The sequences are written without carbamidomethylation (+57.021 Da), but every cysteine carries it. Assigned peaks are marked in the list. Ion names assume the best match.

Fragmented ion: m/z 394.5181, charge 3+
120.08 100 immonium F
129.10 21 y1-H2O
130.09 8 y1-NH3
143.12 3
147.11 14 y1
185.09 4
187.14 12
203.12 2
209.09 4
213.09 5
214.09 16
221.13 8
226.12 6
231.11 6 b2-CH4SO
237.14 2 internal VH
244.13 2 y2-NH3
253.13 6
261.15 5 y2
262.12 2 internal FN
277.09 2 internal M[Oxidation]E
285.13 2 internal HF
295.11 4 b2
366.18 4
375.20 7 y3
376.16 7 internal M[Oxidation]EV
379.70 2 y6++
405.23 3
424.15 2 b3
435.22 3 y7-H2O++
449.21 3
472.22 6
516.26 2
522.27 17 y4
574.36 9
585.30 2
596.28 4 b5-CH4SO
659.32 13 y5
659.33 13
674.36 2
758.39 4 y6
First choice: FM[Oxidation]EVHFNNK
Confidence: 99%
Modified residues: oxidation on M2 | Formula: C53H76N14O15S | Theoretical neutral mass: 1180.5335 Da | Matched intensity: 68% | Bonds covered: 7 of 8 | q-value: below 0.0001 | Neutral mass: 1180.532 Da

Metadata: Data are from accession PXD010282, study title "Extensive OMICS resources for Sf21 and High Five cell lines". The study's record names Spodoptera frugiperda and Trichoplusia ni. Conditions of this sample: strain: High Five; material: cells; extract: tryptic peptides, high pH reversed-phase prefractionated; method: MaxQuant Andromeda peak list, HCD FTMS. The protease used was trypsin. These are deconvoluted peaks, so an ion of higher charge, the precursor included, can appear at its 1+ m/z.